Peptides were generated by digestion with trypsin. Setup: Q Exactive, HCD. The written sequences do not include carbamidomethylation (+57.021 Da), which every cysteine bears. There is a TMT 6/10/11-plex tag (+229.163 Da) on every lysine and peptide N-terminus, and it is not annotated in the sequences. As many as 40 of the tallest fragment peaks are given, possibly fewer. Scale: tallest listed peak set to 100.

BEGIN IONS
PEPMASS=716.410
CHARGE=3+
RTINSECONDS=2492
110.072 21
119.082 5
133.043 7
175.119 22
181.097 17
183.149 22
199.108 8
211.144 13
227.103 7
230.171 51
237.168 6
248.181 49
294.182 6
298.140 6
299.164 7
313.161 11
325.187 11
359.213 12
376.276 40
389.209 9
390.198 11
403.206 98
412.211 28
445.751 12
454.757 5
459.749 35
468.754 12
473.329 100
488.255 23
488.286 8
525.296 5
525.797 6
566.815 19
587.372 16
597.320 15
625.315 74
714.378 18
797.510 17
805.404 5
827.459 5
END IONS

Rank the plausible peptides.
EEHPTLLTEAPLNPK, 0.99

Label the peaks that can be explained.
110.072 -> imm(H); 181.097 -> int(PT-18); 183.149 -> int(PL-28); 199.108 -> int(PT); 211.144 -> int(PL); 230.171 -> cleaved tag; 237.168 -> y2^2; 298.140 -> int(EAP); 313.161 -> b3^2; 325.187 -> int(PLN); 359.213 -> b1; 376.276 -> y1; 403.206 -> b5-18^2; 412.211 -> b5^2; 459.749 -> b6-18^2; 468.754 -> b6^2; 473.329 -> y2; 488.255 -> b2; 525.296 -> b7^2; 525.797 -> b7^2 iso1; 566.815 -> b8-18^2; 587.372 -> y3; 597.320 -> a3; 625.315 -> b3; 797.510 -> y5; 805.404 -> b5-18

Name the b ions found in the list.
b1, b2, b3, b5, b6 and b7.

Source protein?
Actin, alpha skeletal muscle (Acta1, P68134), residues 101 to 115 (shared; other genes: 4).

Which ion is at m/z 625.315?
The peak at m/z 625.315 is the ion b3, which here means the first 3 residues (EEH), charge 1+.